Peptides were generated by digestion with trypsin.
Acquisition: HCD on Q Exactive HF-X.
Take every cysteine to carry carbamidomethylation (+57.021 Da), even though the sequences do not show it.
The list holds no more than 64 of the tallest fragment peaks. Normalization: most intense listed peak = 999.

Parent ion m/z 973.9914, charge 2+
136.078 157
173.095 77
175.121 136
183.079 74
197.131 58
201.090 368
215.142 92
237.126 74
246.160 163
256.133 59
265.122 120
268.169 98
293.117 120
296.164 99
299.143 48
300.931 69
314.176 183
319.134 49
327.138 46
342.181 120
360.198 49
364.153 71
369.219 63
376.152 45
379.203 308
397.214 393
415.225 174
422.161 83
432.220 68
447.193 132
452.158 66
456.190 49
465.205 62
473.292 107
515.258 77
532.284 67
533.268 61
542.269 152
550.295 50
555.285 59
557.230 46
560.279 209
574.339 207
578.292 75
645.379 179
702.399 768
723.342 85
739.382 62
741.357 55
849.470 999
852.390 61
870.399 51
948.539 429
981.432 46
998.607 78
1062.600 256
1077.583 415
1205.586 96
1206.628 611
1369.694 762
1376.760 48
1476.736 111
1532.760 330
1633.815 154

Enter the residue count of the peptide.
It has 17 residues.

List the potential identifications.
EALTYYEEVFGATNIAR
Reliability: 0.99

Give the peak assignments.
  136.08 immonium Y
  173.10 a2
  175.12 y1
  183.08 b2-H2O
  197.13 internal-LT-H2O
  201.09 b2
  215.14 internal-LT
  237.13 internal-TY-CO
  246.16 y2
  265.12 internal-TY
  293.12 internal-YE
  296.16 b3-H2O
  299.14 internal-YY-CO
  314.18 b3
  327.14 internal-YY
  397.21 b4-H2O
  415.23 b4
  422.16 internal-YEE
  473.29 y4
  550.30 a5
  557.23 internal-TYYE
  560.28 b5-H2O
  574.34 y5
  578.29 b5
  645.38 y6
  702.40 y7
  723.34 b6-H2O
  741.36 b6
  849.47 y8
  852.39 b7-H2O
  870.40 b7
  948.54 y9
  981.43 b8-H2O
  1077.58 y10
  1206.63 y11
  1369.69 y12
  1532.76 y13
  1633.82 y14

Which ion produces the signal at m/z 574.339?
Identity of m/z 574.339: y5 - the last 5 residues (TNIAR), charge 1+.

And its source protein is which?
PhnB-like domain-containing protein (BTBSAS_10222, A0A2X0QXM4, Brochothrix thermosphacta), residues 16 to 32 (other genes whose proteins hold it: 1).

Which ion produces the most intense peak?
You are looking at y8 at m/z 849.470, which corresponds to the last 8 residues (FGATNIAR), charge 1+.